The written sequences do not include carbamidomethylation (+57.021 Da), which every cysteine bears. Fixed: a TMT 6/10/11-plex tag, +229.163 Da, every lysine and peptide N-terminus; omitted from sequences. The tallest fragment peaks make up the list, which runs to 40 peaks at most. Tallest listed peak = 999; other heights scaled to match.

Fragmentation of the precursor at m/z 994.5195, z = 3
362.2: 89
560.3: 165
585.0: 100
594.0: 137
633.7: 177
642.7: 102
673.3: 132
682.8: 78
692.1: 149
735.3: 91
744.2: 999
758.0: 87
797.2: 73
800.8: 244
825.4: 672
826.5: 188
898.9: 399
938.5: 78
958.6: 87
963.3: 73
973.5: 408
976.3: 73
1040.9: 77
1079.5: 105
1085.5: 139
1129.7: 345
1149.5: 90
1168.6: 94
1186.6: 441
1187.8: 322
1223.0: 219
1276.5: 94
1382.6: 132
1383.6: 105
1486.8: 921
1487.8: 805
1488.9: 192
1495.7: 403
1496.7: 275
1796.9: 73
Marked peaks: nothing assigned
Rank 1: not identified
Neutral mass: 2980.537 Da

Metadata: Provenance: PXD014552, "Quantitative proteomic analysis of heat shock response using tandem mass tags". Material from Saccharomyces cerevisiae was analysed. Yeast proteome changes during the heat shock response were quantified with TMT 2-plex labelling to assess the precision of peptide-level quantitation using multinotch MS3. Each labelled mix combines two conditions, was fractionated by basic-pH reversed-phase chromatography, and was analysed as a series of fractions; three such experiments were run. Sample conditions: run type: fraction series; method: TMT 2-plex, multinotch SPS-MS3, Orbitrap Fusion; fraction: super-fraction 10. MS2 resolution: low (0.5 m/z tolerance).